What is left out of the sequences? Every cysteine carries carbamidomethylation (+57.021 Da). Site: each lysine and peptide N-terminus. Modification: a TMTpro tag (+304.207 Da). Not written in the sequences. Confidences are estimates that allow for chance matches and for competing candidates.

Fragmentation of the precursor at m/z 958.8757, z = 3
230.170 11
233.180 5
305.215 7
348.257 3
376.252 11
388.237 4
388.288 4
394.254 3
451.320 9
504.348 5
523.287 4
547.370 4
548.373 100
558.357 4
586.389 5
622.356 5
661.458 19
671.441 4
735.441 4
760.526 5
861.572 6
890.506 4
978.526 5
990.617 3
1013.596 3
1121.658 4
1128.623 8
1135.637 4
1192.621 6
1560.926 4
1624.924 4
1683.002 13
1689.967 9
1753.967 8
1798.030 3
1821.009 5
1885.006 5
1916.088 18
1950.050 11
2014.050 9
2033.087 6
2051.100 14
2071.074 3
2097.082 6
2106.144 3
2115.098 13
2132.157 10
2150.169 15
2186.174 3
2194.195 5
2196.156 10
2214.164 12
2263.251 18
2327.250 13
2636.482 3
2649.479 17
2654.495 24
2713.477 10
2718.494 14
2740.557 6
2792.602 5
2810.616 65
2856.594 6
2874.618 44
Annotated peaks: {"305.215": "tag ion", "348.257": "a1", "376.252": "b1", "451.320": "y1", "523.287": "b2", "548.373": "y2", "558.357": "b3-CH4SO", "622.356": "b3", "661.458": "y3", "671.441": "b4-CH4SO", "735.441": "b4", "760.526": "y4", "861.572": "y5", "890.506": "y10-H2O 2+", "978.526": "b6", "990.617": "y6", "1013.596": "b7-CH4SO", "1121.658": "y7", "1128.623": "b8-CH4SO", "1192.621": "b8", "1560.926": "b9-CH4SO", "1624.924": "b9", "1683.002": "y9", "1689.967": "b10-CH4SO", "1753.967": "b10", "1798.030": "y10", "1821.009": "b11-CH4SO", "1885.006": "b11", "1950.050": "b12-CH4SO", "2014.050": "b12", "2051.100": "b13-CH4SO", "2097.082": "b13-H2O", "2115.098": "b13", "2150.169": "b14-CH4SO", "2186.174": "a14", "2196.156": "b14-H2O", "2214.164": "b14", "2263.251": "b15-CH4SO", "2327.250": "b15", "2874.618": "parent"}
Rank 1: AM(ox)VLNEVDKEMETVIPK
Match probability: 99%
Modifications: oxidation on M2 | Elemental formula: C108[13C]21H219N23[15N]6O38S2 | Error: -0.4 ppm | Matched intensity: 64% | From protein: Oxysterol-binding protein-related protein 1 (Osbpl1a, Q8K4M9) | Species: Rattus norvegicus | Stretches of unproven order: N5-E6

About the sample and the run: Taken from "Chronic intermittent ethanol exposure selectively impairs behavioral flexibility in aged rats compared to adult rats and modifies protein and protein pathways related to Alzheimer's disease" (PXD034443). Sample origin: Rattus norvegicus. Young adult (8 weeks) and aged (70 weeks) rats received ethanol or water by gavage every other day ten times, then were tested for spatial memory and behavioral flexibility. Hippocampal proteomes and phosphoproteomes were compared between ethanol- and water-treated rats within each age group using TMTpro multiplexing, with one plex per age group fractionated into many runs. Recorded for this sample: material: hippocampus; time: young adult (8 weeks old at start); tmt mix: ethanol gavage and water gavage rats; fraction: 1. Enzyme: trypsin. For these measurements the instrument was Q Exactive HF.